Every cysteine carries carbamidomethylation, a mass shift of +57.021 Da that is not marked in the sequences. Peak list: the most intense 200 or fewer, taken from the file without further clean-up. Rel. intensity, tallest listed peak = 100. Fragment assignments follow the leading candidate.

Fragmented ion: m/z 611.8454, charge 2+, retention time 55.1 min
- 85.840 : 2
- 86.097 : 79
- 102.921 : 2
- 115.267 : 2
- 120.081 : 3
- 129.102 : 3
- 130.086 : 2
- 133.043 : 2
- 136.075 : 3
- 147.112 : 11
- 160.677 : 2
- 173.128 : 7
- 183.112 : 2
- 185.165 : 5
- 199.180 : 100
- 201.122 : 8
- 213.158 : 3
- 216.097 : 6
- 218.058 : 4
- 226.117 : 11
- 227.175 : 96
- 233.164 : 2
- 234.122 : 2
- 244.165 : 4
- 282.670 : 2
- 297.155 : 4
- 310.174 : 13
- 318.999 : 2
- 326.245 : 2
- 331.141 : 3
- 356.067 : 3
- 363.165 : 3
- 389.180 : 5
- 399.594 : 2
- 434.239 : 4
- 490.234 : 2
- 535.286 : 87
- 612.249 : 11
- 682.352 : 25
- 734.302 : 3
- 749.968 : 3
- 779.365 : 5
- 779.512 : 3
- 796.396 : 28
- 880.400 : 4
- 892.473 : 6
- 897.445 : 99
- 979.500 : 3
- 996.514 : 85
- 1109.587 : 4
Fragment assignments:
- imm L/I, 86.097
- imm F, 120.081
- y1-18, 129.102
- y1-17, 130.086
- imm Y, 136.075
- y1, 147.112
- int(VT-28), 173.128
- int(VT-18), 183.112
- int(LV-28), 185.165
- a2, 199.180
- int(VT), 201.122
- int(LV), 213.158
- int(TN), 216.097
- int(PQ), 226.117
- b2, 227.175
- y2, 310.174
- b3, 326.245
- int(TNF), 363.165
- int(PQY), 389.180
- y4, 535.286
- y5, 682.352
- y6-17, 779.365
- y6, 796.396
- y7, 897.445
- y8, 996.514
- y9, 1109.587
Peptide call: LLVTNFPQYK (99%)
Modifications: none
Elemental formula: C59H91N13O15
Share of listed intensity explained: 90%
Backbone bonds with an ion: 8 of 9
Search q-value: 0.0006
Source protein: Condensin complex subunit 1 C-terminal domain-containing protein (GSPATT00015029001, A0DAQ5)
Protein positions: 996-1005
Taxon: Paramecium tetraurelia
Observed mass: 1221.676 Da

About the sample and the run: organism=Paramecium tetraurelia. Proximity-labelled proteins separated in gel; plugs destained, reduced (DTT), alkylated (IAA), trypsin digested, ZipTip desalted; nano-LC C18 98-min gradient on Q Exactive Plus, positive mode, Top20 HCD DDA. For digestion, trypsin was used.